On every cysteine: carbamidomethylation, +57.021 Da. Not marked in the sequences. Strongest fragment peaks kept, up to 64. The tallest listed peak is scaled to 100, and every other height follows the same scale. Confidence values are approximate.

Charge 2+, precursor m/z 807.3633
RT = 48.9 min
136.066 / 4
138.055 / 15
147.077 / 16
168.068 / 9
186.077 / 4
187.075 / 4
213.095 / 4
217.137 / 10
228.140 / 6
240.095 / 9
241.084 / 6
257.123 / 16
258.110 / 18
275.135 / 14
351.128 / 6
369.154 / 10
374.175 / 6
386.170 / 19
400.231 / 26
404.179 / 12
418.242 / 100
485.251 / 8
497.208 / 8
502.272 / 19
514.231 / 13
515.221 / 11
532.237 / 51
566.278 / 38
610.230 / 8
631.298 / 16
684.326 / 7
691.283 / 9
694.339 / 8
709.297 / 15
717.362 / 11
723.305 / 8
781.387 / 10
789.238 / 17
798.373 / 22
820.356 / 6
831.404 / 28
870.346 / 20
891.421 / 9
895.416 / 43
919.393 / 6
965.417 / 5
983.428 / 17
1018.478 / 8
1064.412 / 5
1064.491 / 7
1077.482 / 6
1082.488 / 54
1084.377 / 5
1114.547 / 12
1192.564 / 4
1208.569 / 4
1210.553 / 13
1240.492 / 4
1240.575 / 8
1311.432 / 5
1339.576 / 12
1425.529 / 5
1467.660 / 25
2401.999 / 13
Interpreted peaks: y1 147.077; y2 275.135; y3 404.179; y4 532.237; y5 631.298; y7 891.421; y9 1077.482; y10 1240.575; b3 374.175; b6 723.305; b7 870.346; b8 983.428; b9 1082.488; b10 1210.553; b11 1339.576; b12 1467.660; y2-H2O 257.123; y2-NH3 258.110; y3-H2O 386.170; y4-H2O 514.231; b8-H2O 965.417; b9-H2O 1064.491; a2 217.137; precursor-H2O++ 798.373
Putative peptide: LMEYGEM[Oxidation]LVQEQQ [99%]
Elemental formula: C68H108N16O25S2
Cleavages seen: 9 of 12
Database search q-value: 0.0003
Neutral mass: 1612.712 Da
Specificity: one end was not made by the enzyme

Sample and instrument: The study looks for phosphoproteins that act downstream of SnRK2 protein kinases in abscisic acid (ABA) signalling in the moss Physcomitrella patens. Phosphoproteomes of a SnRK2 quadruple knockout mutant were measured by label-free LC-MS/MS, presumably alongside wild type. Conditions of this sample: organism: Physcomitrella patens. The sample was digested using trypsin. Source instrument: TripleTOF 5600.